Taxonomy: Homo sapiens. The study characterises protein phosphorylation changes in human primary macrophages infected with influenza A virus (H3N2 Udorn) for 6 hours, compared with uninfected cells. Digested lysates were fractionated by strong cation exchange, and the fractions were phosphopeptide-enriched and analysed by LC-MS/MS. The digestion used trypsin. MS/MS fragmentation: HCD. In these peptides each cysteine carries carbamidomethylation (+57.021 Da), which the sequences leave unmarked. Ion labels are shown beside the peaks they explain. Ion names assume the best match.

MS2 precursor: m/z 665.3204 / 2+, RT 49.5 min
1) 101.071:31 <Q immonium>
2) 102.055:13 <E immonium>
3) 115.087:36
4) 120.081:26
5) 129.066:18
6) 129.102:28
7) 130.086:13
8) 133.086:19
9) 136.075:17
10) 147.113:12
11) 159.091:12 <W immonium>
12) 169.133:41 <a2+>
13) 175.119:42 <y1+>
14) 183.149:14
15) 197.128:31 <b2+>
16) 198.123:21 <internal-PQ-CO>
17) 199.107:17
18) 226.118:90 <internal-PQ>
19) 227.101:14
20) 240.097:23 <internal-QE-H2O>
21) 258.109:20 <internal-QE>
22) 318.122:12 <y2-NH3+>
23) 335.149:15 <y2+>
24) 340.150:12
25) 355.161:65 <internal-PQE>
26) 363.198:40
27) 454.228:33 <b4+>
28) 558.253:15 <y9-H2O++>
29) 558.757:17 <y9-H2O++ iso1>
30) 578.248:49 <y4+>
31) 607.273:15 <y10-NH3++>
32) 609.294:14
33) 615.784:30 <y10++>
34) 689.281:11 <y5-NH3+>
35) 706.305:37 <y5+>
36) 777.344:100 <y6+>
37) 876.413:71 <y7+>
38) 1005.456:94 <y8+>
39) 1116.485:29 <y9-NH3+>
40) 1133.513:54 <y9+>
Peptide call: VPQEVAQGWCR
Conf.: confident
Elemental formula: C57H88N18O17S; Theoretical neutral mass: 1328.6296 Da; Precursor error: -2.5 ppm; Bond coverage: 9 of 10; Species: Homo sapiens; Order taken from the database: G8-W9